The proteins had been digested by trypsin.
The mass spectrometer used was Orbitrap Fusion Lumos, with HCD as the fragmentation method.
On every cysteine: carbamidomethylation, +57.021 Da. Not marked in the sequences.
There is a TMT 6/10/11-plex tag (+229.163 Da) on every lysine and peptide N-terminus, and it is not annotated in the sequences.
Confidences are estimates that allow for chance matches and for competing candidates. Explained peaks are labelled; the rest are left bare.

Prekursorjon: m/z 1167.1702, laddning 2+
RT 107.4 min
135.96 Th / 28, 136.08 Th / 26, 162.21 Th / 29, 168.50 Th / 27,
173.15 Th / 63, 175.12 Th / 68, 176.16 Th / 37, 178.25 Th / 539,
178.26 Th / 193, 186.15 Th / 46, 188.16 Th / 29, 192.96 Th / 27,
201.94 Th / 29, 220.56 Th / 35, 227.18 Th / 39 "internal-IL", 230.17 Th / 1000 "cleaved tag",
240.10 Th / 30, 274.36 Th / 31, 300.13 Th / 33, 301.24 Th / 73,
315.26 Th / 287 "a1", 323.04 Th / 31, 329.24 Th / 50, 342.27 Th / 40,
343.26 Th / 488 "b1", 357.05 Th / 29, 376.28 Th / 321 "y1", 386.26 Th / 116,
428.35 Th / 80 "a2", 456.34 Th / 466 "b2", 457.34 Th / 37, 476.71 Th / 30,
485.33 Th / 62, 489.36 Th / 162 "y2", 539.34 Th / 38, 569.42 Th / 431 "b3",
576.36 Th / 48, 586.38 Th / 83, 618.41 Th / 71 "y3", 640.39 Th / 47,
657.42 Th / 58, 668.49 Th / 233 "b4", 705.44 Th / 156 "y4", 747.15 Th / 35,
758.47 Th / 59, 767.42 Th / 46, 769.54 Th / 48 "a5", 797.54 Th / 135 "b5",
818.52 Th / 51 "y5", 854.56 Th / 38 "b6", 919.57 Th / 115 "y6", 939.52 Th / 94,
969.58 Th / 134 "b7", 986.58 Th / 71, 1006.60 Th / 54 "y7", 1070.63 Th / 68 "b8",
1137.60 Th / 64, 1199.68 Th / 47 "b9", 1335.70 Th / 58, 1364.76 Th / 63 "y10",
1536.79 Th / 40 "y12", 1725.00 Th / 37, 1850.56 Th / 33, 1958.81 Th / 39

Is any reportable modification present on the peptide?
None.

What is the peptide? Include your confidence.
IILVEGDTEQSTLSELK (0.99)

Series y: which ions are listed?
y1, y2, y3, y4, y5, y6, y7, y10 and y12.

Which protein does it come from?
ATP-dependent endonuclease of the OLD family-like protein (Dhaf_4449, B8FVQ2), residues 393 to 409.

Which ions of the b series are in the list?
b1, b2, b3, b4, b5, b6, b7, b8 and b9.

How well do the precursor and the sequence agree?
Taking 1167.1644 as the calculated m/z, the error equals +4.9 ppm.